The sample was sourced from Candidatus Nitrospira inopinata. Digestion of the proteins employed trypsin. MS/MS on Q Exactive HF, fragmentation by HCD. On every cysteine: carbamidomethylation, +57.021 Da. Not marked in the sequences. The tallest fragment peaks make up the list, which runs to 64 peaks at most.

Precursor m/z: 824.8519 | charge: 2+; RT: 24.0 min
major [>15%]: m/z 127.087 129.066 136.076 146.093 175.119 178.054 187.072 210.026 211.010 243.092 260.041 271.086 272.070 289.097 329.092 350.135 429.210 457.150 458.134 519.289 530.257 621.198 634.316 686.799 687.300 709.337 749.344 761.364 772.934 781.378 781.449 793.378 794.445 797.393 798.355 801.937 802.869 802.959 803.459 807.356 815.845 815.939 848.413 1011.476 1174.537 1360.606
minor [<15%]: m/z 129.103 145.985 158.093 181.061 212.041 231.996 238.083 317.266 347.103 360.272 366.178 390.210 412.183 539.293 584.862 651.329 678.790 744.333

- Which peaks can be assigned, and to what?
  175.12 = y1 +R, 519.29 = y5, 634.32 = y6 +D, 749.34 = y7 +D, 848.41 = y8 +V, 1011.48 = y9 +Y, 1174.54 = y10 +Y, 1360.61 = y12 +GE, 289.10 = b2 +QC, 158.09 = y1-17, 271.09 = b2-18, 272.07 = b2-17, 329.09 = b3-17, 457.15 = b4-18, 458.13 = b4-17, 621.20 = b5-17, 815.85 = prec-18^2, 187.07 = internal GE, 347.10 = internal CGE, 350.14 = internal GEY, 136.08 = imm Y

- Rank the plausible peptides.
  QCGEYYVDDATTAR (confidence 99%)

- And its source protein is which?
  Type II toxin-antitoxin system MqsA family antitoxin (NITINOP_2852, A0A0S4KWR4), residues 39 to 52.

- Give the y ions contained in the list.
  y1, y5, y6, y7, y8, y9, y10 and y12.

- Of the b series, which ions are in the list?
  b2.